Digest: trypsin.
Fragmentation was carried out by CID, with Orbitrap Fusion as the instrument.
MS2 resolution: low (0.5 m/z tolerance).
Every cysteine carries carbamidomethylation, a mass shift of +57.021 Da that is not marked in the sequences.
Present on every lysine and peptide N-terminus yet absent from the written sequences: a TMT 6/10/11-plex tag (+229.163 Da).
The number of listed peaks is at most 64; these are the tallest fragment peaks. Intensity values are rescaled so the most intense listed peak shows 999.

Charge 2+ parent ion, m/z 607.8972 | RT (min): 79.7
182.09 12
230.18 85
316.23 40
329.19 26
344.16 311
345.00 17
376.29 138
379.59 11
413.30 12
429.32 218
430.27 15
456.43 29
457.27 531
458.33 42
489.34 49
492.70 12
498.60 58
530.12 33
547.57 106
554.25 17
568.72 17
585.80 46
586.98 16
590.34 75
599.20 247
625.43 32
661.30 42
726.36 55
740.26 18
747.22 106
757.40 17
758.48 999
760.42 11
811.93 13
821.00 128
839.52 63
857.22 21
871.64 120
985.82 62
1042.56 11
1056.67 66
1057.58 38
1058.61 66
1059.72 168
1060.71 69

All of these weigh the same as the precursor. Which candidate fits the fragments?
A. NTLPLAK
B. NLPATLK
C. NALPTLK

Answer: B
Count the b and y ions that match: 5 for A, 13 for B and 8 for C.

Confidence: 99%
Explained peaks: 758.48 y5, 457.27 b2, 344.16 b1, 599.20 prec-H2O^2, 429.32 a2, 376.29 y1, 871.64 y6, 590.34 y3, 839.52 b6, 726.36 b5, 489.34 y2, 458.33 b2 13C, 661.30 y4, 316.23 a1, 625.43 b4